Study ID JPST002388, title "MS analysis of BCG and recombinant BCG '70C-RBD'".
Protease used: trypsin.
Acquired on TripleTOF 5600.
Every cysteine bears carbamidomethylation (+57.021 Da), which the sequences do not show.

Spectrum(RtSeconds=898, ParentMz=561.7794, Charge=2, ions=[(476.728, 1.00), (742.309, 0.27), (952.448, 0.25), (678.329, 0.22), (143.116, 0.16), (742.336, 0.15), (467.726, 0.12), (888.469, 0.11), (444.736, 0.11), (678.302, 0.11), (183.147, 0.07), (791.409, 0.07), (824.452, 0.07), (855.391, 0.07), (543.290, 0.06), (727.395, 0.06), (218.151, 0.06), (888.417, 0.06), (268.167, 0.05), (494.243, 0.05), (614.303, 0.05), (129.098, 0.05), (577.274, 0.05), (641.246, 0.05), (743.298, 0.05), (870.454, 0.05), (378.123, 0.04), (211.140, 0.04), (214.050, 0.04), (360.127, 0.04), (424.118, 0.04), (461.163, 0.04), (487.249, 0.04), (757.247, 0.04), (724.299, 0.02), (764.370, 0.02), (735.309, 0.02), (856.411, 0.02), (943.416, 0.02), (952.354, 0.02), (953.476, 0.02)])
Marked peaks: 218.151 y2+ +AK; 742.309 y6+; 855.391 y7+ +L; 952.448 y8+ +P; 476.728 y8++; 268.167 b3+ +GIP; 724.299 y6-H2O+; 467.726 y8-H2O++; 143.116 a2+; 424.118 int M[Oxidation]EM[Oxidation]; 735.309 int PLTM[Oxidation]EM[Oxidation]
Ranking: {"GIPLTM[Oxidation]EM[Oxidation]AK": "90%"}
PTMs: oxidation on M6 and oxidation on M8
Elemental formula: C47H83N11O16S2
Mass error: -1.6 ppm
Intensity explained: 53%
Bond coverage: 4 of 9
Residues the ladder does not order: G1-I2, T5-M8, A9-K10